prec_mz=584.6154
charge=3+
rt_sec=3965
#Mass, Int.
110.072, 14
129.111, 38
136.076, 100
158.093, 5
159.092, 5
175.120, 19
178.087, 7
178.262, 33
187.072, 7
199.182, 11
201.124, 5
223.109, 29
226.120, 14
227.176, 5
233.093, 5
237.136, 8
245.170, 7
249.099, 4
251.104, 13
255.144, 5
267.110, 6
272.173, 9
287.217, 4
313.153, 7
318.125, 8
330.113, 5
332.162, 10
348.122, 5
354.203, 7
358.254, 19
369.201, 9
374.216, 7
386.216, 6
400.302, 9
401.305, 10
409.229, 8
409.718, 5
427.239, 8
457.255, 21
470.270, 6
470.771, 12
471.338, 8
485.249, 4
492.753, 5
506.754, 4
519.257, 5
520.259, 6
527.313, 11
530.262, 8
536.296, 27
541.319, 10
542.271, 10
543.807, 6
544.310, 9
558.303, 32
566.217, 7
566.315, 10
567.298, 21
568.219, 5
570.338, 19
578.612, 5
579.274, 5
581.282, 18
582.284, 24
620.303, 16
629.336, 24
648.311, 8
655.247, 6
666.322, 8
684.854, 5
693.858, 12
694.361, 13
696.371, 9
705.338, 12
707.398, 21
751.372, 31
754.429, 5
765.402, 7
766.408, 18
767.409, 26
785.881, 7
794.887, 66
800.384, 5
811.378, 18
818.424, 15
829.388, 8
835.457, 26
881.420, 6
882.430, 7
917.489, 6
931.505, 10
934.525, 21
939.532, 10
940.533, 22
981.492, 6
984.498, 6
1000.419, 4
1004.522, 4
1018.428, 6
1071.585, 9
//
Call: YSN(deam)EWHVQHLANPR (very high)
Modifications: deamidation on N3 | Elemental formula: C78H110N24O23 | Theoretical neutral mass: 1750.8176 Da | Precursor mass error: +3.9 ppm | Share of listed intensity explained: 45% | Cleavages seen: 13 of 13 | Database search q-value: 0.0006 | Order not fixed by the main ion series: none
Peak assignments:
ion	m/z
y1	175.120
y2	272.173
y3	386.216
y4	457.255
y5	570.338
y6	707.398
y6^2	354.203
y7	835.457
y8	934.525
y9	1071.585
y9^2	536.296
y10^2	629.336
y11^2	693.858
y12^2	751.372
y13^2	794.887
y13^3	530.262
b2	251.104
y1-NH3	158.093
y2-NH3	255.144
y7-NH3	818.424
y7-NH3^2	409.718
y11-H2O^2	684.854
y13-H2O^2	785.881
b2-H2O	233.093
b3-H2O	348.122
a2	223.109
p-H2O^3	578.612
int HV	237.136
int N(deam)EWH	568.219
immonium H	110.072
immonium Y	136.076
immonium W	159.092
y11^2 M+1	694.361

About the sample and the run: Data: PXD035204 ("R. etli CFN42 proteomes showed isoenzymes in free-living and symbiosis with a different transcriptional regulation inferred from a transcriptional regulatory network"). The sample derives from Rhizobium etli CFN 42. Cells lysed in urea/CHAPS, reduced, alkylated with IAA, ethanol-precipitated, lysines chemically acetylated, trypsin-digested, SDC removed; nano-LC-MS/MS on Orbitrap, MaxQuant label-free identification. Sample details: strain: CFN42; material: bacteroids from root nodules; setting: symbiosis with Phaseolus vulgaris; time: 18 days post-inoculation. Peptides were generated by digestion with trypsin. Run on LTQ, fragmented with HCD.